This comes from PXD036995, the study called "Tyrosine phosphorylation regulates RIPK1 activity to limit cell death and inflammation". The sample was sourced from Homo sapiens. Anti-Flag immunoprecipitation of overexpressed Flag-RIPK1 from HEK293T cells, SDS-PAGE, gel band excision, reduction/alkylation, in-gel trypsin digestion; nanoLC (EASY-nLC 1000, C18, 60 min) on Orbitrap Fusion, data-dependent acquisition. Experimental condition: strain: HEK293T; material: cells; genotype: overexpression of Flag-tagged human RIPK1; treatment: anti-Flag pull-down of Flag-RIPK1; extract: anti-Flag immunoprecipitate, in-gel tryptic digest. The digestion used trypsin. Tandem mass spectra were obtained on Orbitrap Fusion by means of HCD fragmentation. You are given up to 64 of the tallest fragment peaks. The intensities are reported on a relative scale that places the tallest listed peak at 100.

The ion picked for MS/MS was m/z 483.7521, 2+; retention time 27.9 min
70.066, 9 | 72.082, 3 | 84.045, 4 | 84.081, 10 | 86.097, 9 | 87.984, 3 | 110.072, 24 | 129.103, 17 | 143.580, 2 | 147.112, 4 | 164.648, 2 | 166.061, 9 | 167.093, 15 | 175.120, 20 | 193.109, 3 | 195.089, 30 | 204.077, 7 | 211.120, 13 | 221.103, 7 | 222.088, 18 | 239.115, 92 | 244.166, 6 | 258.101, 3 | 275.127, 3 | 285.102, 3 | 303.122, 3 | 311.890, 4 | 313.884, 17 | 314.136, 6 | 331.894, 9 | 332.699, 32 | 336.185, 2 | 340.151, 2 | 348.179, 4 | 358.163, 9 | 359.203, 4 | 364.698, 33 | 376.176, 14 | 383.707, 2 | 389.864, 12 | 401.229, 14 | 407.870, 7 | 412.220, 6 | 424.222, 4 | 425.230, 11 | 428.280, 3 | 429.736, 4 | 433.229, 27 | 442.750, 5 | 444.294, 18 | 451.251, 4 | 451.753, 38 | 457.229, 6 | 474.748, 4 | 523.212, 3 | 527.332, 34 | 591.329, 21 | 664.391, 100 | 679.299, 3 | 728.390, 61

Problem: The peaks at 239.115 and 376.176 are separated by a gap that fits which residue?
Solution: The observed gap, 137.061, agrees with the residue mass of histidine (H), 137.059.

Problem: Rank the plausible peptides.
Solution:
* THHM(ox)GVIR, 0.99

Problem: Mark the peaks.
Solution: 72.082 (V immonium) | 86.097 (L/I immonium) | 110.072 (H immonium) | 175.120 (y1) | 211.120 (a2) | 221.103 (b2-18) | 239.115 (b2) | 275.127 (int. HH) | 285.102 (int. HM(ox)) | 332.699 (y6-64^2) | 340.151 (b6^2) | 348.179 (a3) | 358.163 (b3-18) | 364.698 (y6^2) | 376.176 (b3) | 401.229 (y7-64^2) | 433.229 (y7^2) | 444.294 (y4) | 451.753 (prec-64^2) | 474.748 (prec-18^2) | 523.212 (b4) | 527.332 (y5-64) | 591.329 (y5) | 664.391 (y6-64) | 679.299 (b6) | 728.390 (y6)

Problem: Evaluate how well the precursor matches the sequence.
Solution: We calculate m/z 483.7505, so the error is +3.2 ppm.